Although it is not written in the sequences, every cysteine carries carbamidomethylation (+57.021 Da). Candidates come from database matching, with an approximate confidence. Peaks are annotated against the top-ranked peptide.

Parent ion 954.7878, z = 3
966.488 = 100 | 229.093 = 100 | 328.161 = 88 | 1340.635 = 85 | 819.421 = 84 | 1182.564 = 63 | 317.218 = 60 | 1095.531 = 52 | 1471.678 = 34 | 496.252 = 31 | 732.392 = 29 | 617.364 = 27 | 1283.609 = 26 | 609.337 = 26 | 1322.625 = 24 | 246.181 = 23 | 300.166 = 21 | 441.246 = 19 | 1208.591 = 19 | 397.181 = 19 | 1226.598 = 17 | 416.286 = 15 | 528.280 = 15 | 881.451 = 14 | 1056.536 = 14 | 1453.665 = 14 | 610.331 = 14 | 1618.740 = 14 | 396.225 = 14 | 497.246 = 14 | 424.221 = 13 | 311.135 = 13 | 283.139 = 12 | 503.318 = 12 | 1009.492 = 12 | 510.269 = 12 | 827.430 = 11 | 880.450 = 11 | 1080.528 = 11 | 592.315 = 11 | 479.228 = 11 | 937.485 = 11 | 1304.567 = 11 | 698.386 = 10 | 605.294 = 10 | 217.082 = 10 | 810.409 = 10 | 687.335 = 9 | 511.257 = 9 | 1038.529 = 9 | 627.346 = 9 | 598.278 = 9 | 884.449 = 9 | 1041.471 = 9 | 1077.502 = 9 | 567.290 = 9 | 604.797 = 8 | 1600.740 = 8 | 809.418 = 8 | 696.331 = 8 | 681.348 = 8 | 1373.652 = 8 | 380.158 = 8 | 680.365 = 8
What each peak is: y2 (246.18), y3 (317.22), y4 (416.29), y5 (503.32), y6 (617.36), y7 (732.39), y8 (819.42), y9 (966.49), y10 (1095.53), y11 (1182.56), y12 (1283.61), y13 (1340.64), y14 (1471.68), y15 (1618.74), b3 (229.09), b4 (328.16), b5 (441.25), b6 (528.28), b7 (627.35), b8 (698.39), b9 (827.43), b10 (884.45), b12 (1056.54), y13-H2O (1322.63), y14-H2O (1453.67), y15-H2O (1600.74), b4-NH3 (311.14), b5-NH3 (424.22), b6-H2O (510.27), b7-H2O (609.34), b9-H2O (809.42), b12-H2O (1038.53), b14-H2O (1226.60), a4 (300.17), internal SE (217.08)
Suggested sequence: NGGVLSVAEGATSTFMGTSEFSDNSVAVK
Confidence: very high, 99%
Could also be: none
PTMs: none; Molecular formula: C121H192N32O46S; Calculated monoisotopic mass: 2861.3389 Da; Intensity explained: 76%; Cleavages seen: 23 of 28; Protein match: Asn/thr-rich large protein family protein (Esi_0024_0055, D8LJ44); Protein positions: 101-129; Order not fixed by the main ion series: N1-G3, A11-T12, S13-T14, V28-K29

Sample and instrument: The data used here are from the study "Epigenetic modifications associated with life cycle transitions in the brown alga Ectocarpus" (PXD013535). Source species: Ectocarpus siliculosus. Sample conditions: strain: Ec32; material: histones from isolated nuclei; extract: acid-extracted histones, SDS-PAGE gel band, protease digest. Enzyme: trypsin. The fragmentation method was HCD, and the measurements were made on Q Exactive HF-X.